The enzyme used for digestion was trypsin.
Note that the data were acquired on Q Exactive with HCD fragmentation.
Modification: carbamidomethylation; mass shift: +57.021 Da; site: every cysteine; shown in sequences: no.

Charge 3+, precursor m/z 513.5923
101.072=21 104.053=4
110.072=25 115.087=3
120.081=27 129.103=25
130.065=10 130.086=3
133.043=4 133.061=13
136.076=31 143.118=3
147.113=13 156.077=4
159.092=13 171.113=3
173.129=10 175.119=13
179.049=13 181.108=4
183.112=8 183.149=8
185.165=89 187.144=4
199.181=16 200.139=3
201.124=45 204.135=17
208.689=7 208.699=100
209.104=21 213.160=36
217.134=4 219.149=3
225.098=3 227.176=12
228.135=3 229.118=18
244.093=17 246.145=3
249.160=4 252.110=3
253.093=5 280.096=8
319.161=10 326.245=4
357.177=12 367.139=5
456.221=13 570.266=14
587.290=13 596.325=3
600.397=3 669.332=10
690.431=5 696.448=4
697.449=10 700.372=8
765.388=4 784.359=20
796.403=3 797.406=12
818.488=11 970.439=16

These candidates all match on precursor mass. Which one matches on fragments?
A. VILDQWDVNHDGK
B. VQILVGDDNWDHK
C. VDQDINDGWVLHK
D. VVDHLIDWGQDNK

VILDQWDVNHDGK, candidate A. Matched fragment ions of the b and y series: 10 for A, 2 for B, 1 for C and 1 for D.

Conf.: 99%
Peak annotations: y1 (147.113), y2 (204.135), y3 (319.161), y4 (456.221), y5 (570.266), y6 (669.332), y7 (784.359), y8 (970.439), b2 (213.160), b3 (326.245), y1-H2O (129.103), y1-NH3 (130.086), a2 (185.165), int. LDQ (357.177), int. NHD (367.139), immonium Q (101.072), immonium H (110.072), immonium W (159.092)